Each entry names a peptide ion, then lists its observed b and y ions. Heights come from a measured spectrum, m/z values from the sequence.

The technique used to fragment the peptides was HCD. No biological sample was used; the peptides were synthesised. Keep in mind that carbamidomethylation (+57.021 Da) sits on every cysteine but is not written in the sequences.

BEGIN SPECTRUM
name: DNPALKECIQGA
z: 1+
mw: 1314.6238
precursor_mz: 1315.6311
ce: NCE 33
m/z,intensidad,asignación
398.167,100,b4
768.389,36,b7
511.251,31,b5
805.387,30,y7
327.130,26,b3
230.077,19,b2
928.419,17,b8
1086.561,16,y10
918.471,11,y8
1041.503,8,b9
1169.562,4,b10
275.135,3,y3
639.346,3,b6
1200.604,3,y11
989.508,1,y9
1226.583,1,b11
END SPECTRUM

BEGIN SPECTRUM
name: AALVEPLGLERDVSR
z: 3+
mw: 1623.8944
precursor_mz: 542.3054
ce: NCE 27
m/z,intensidad,asignación
635.841,100,y11(2+)
685.375,97,y12(2+)
571.320,75,y10(2+)
741.917,41,y13(2+)
256.166,22,b3
143.081,8,b2
355.234,4,b4
777.436,4,y14(2+)
361.219,3,y3
466.251,3,y8(2+)
522.793,2,y9(2+)
175.119,1,y1
484.277,1,b5
END SPECTRUM

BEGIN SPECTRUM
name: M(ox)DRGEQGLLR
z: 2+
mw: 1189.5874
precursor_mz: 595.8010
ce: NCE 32
m/z,intensidad,asignación
464.770,100,y8(2+)
175.119,61,y1
772.431,43,y7
586.367,33,y5
903.399,22,b8
1016.483,17,b9
790.315,15,b7
458.309,15,y4
605.235,13,b5
522.283,12,y9(2+)
288.203,9,y2
395.661,6,b7(2+)
419.171,6,b3
715.410,5,y6
733.293,4,b6
401.287,3,y3
263.070,3,b2
END SPECTRUM

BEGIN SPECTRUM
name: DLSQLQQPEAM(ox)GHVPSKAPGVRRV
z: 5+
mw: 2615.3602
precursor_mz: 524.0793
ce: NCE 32
m/z,intensidad,asignación
601.993,100,y17(3+)
533.828,69,y10(2+)
229.118,27,b2
526.628,24,y15(3+)
569.642,15,y16(3+)
557.293,14,b5
680.402,13,y13(2+)
583.362,12,y11(2+)
444.209,11,b4
789.438,7,y15(2+)
902.486,7,y17(2+)
502.949,7,y14(3+)
356.221,7,y10(3+)
118.086,6,y1
651.891,5,y12(2+)
316.150,5,b3
685.352,4,b6
485.301,4,y9(2+)
453.937,4,y13(3+)
342.219,3,y6(2+)
753.920,3,y14(2+)
377.738,2,y7(2+)
853.960,2,y16(2+)
441.785,2,y8(2+)
834.452,2,y23(3+)
683.431,1,y6
813.410,1,b7
644.679,1,y18(3+)
687.365,1,y19(3+)
434.930,1,y12(3+)
389.244,1,y11(3+)
1066.648,1,y10
274.187,1,y2
265.182,1,y4(2+)
END SPECTRUM

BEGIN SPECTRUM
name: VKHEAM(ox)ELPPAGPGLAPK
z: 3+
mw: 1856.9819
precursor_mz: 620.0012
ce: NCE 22
m/z,intensidad,asignación
452.766,100,y10(2+)
477.739,64,b8(2+)
904.525,39,y10
954.471,37,b8
526.266,30,b9(2+)
807.472,24,y9
610.311,7,b11(2+)
710.420,3,y8
421.197,3,b7(2+)
841.387,3,b7
638.821,2,b12(2+)
639.382,2,y7
807.919,2,b16(2+)
815.917,2,y16(2+)
509.308,2,y11(2+)
574.792,2,b10(2+)
404.240,2,y9(2+)
244.166,1,y2
494.272,1,b4
582.361,1,y6
147.113,1,y1
772.401,1,b15(2+)
315.203,1,y3
228.171,1,b2
356.676,1,b6(2+)
END SPECTRUM

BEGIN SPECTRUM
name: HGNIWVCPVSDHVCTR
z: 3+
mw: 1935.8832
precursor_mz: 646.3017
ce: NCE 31
m/z,intensidad,asignación
1070.505,100,y9
874.384,85,y7
707.362,70,b6
672.325,55,y5
608.294,52,b5
535.756,47,y9(2+)
867.393,40,b7
422.215,40,b4
1230.535,32,y10
615.771,32,y10(2+)
195.088,28,b2
304.651,28,b5(2+)
535.266,22,y4
436.197,21,y3
309.131,19,b3
787.352,18,y6
973.452,17,y8
437.695,15,y7(2+)
354.185,13,b6(2+)
336.666,12,y5(2+)
758.345,11,y12(2+)
1329.604,9,y11
175.119,8,y1
665.306,7,y11(2+)
434.200,4,b7(2+)
1265.573,3,b11
814.887,3,y13(2+)
394.179,3,y6(2+)
487.230,3,y8(2+)
900.419,3,y15(2+)
END SPECTRUM

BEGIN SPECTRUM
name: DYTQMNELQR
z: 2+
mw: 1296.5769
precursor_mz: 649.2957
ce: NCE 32
m/z,intensidad,asignación
790.388,100,y6
659.347,65,y5
918.446,44,y7
1019.494,43,y8
279.098,41,b2
175.119,33,y1
416.262,22,y3
303.178,18,y2
545.304,15,y4
380.145,11,b3
510.251,3,y8(2+)
639.244,2,b5
508.204,2,b4
459.727,1,y7(2+)
END SPECTRUM

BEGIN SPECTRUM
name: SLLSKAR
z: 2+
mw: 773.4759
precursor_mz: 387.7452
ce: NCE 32
m/z,intensidad,asignación
574.367,100,y5
461.283,84,y4
175.119,37,y1
201.123,31,b2
287.687,16,y5(2+)
374.251,14,y3
246.156,7,y2
344.229,3,y6(2+)
231.145,3,y4(2+)
687.451,2,y6
300.689,1,b6(2+)
314.207,1,b3
END SPECTRUM

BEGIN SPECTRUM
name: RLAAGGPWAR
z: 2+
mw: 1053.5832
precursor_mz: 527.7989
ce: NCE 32
m/z,intensidad,asignación
175.119,100,y1
526.310,58,b6
898.489,56,y9
785.405,45,y8
880.479,41,b9
809.442,37,b8
714.368,15,y7
405.224,13,b8(2+)
643.331,10,y6
440.743,5,b9(2+)
586.310,5,y5
312.185,4,b7(2+)
529.288,4,y4
270.192,4,b2
623.362,4,b7
469.288,4,b5
246.156,4,y2
412.267,4,b4
END SPECTRUM